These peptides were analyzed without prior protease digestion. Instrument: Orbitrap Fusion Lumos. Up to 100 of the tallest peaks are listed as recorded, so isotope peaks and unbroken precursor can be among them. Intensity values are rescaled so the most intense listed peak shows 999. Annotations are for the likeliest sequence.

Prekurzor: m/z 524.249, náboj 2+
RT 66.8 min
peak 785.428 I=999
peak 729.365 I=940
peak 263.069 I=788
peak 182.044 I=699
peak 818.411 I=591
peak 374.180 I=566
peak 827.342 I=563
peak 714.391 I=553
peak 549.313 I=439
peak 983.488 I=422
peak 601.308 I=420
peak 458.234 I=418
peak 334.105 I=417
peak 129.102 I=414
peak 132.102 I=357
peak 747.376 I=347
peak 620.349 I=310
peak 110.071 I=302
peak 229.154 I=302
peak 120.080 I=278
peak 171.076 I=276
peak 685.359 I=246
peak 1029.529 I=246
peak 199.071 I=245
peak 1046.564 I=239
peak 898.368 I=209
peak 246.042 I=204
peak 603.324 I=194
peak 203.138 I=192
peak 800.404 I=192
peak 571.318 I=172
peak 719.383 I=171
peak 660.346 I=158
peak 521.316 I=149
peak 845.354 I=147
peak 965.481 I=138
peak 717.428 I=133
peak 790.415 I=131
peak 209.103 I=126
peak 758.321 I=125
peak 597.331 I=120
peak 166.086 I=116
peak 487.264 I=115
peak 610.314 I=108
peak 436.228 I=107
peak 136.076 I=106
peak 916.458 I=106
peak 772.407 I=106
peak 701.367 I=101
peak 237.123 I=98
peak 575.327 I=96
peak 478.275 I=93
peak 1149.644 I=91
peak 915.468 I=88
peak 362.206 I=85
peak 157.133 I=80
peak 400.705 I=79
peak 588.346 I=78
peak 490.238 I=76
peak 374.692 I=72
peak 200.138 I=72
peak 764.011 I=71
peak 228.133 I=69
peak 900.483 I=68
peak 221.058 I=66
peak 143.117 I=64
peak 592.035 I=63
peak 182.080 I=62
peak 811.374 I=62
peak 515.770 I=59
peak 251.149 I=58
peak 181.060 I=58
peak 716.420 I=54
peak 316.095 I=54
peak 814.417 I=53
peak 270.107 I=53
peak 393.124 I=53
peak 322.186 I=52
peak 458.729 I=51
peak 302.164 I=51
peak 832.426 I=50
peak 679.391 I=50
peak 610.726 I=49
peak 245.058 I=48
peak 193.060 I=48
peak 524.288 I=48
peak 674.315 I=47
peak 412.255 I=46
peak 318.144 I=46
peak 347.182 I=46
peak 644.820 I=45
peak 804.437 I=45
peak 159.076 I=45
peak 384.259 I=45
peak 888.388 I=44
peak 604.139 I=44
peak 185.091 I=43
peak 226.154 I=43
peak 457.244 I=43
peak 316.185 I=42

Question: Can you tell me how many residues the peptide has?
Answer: 9 amino acid residues.

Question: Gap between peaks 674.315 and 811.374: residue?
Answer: They sit 137.059 apart, and that matches histidine (H) (residue mass 137.059).

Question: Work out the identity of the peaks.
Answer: [(110.071, "Imm-H"), (120.080, "Imm-F"), (166.086, "y1"), (199.071, "b2-64"), (237.123, "y2"), (245.058, "b2-18"), (263.069, "b2"), (270.107, "b3-64"), (316.095, "b3-18"), (322.186, "internal IHA"), (334.105, "b3"), (374.180, "y3"), (412.255, "internal ALNI"), (436.228, "internal NIHA"), (478.275, "internal LNIH"), (487.264, "y4"), (601.308, "y5"), (610.314, "b6-64"), (674.315, "b6"), (714.391, "y6"), (747.376, "b7-64"), (785.428, "y7"), (811.374, "b7"), (818.411, "b8-64")]

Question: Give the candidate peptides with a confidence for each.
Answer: DM(ox)ALNIHAF [99%]